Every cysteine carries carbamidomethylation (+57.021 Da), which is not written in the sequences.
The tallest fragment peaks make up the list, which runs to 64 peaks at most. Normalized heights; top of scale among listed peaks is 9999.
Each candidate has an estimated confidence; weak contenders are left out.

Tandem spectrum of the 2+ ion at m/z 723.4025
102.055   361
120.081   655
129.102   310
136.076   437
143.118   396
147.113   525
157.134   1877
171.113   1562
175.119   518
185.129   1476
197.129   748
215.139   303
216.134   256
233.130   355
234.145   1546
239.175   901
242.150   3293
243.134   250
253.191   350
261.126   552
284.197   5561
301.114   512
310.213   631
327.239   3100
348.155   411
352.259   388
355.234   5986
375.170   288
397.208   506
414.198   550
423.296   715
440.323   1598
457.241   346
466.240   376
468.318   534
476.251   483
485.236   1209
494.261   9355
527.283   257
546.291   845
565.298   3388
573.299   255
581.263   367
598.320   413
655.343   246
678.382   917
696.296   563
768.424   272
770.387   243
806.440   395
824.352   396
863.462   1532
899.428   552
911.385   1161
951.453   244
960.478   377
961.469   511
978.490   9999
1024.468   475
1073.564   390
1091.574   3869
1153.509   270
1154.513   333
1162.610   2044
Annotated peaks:
* 147.113 = y1 +K
* 234.145 = y2 +S
* 397.208 = y3 +Y
* 494.261 = y4 +P
* 565.298 = y5 +A
* 678.382 = y6 +I
* 806.440 = y7 +Q
* 863.462 = y8 +G
* 978.490 = y9 +N[Deamidated]
* 1091.574 = y10 +I
* 546.291 = y10++
* 1162.610 = y11 +A
* 171.113 = b2 +LG
* 284.197 = b3 +L
* 355.234 = b4 +A
* 468.318 = b5 +I
* 768.424 = b8 +N[Deamidated]GQ
* 129.102 = y1-H2O
* 216.134 = y2-H2O
* 476.251 = y4-H2O
* 960.478 = y9-H2O
* 961.469 = y9-NH3
* 1073.564 = y10-H2O
* 573.299 = y11-NH3++
* 143.118 = a2
* 327.239 = a4
* 440.323 = a5
* 157.134 = int(LA-CO)
* 185.129 = int(LA)
* 233.130 = int(PY-CO)
* 242.150 = int(QI)
* 261.126 = int(PY)
* 301.114 = int(N[Deamidated]GQ)
* 348.155 = int(PYS)
* 414.198 = int(IN[Deamidated]GQ)
* 136.076 = Imm-Y
Best candidate: LGLAIN[Deamidated]GQIAPYSK
P(correct): 99%
Modified residues: deamidation on N6; Theoretical neutral mass: 1444.7926 Da; Precursor error: -1.5 ppm; Matched intensity: 83%; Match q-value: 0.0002; Observed mass: 1444.790 Da; Order taken from the database: L1-G2

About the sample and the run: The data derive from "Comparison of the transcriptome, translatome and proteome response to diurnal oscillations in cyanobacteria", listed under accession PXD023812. The sample derives from Synechocystis sp. PCC 6803 substr. GT-I. Experimental condition: strain: PCC 6803 substrain GT-I; material: cells; medium: BG-11; setting: turbidostat photobioreactor, artificial day-night light regime, 7% CO2. The peptides come from proteins digested with trypsin. Mass spectrometer: Q Exactive HF. Fragmentation method: HCD.